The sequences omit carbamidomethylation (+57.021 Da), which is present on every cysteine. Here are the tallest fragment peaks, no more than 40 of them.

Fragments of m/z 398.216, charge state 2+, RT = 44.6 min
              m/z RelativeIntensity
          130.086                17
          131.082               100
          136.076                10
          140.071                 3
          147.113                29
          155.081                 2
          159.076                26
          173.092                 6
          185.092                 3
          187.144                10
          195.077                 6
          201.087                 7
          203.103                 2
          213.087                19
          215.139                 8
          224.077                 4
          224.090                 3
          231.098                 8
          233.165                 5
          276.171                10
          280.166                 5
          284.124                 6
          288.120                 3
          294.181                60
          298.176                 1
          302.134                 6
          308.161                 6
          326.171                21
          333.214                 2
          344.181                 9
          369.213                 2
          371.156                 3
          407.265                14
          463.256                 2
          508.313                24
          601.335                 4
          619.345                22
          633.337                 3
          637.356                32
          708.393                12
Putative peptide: SAETLFK
Probability: 99%
Monoisotopic mass: 794.4174 Da | Backbone bonds with an ion: 6 of 6 | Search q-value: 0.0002 | Neutral mass: 794.417 Da | Order not fixed by the main ion series: none
Peak identities: a2 = 131.08, y2 = 294.18, y5 = 637.36, y1 = 147.11, b2 = 159.08, y4 = 508.31, y5-18 = 619.35, int(ETL-18) = 326.17, int(ET-18) = 213.09, y1-17 = 130.09, y3 = 407.27, y6 = 708.39, int(TL-28) = 187.14, y2-18 = 276.17, int(ETL) = 344.18, int(ET) = 231.10, int(TL) = 215.14, int(AE) = 201.09, int(AET) = 302.13, int(AET-18) = 284.12, int(AE-28) = 173.09, b3 = 288.12, b4-18 = 371.16, int(ET-28) = 203.10

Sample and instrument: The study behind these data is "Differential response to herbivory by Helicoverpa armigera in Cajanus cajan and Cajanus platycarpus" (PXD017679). The specimen is from Cajanus cajan. Experimental condition: material: leaf. Digestion enzyme: trypsin. Instrument used: Q Exactive HF.